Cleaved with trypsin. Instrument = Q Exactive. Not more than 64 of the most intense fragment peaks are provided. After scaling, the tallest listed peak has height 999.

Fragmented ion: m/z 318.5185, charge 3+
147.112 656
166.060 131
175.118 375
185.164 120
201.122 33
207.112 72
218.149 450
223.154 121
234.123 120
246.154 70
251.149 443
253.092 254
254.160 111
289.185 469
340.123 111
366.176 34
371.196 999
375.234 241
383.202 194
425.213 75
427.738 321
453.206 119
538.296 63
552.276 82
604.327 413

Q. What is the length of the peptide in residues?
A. Peptide length = 9 residues.

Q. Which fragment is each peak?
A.
147.11 → y1 +K
218.15 → y2 +A
289.19 → y3 +A
604.33 → y6 +DSL
371.20 → y7++ +H
427.74 → y8++ +L
552.28 → b5
201.12 → y2-NH3
185.16 → a2
223.15 → int(LH-CO)
251.15 → int(LH)
253.09 → int(HD)
340.12 → int(HDS)
366.18 → int(LHD)
453.21 → int(LHDS)

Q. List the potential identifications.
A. {"VLHDSLAAK": "99%"}

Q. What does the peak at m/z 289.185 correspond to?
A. At m/z 289.185: y3, corresponding to the last 3 residues (AAK), charge 1+.

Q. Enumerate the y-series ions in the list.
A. y1, y2, y3, y6, y7 and y8.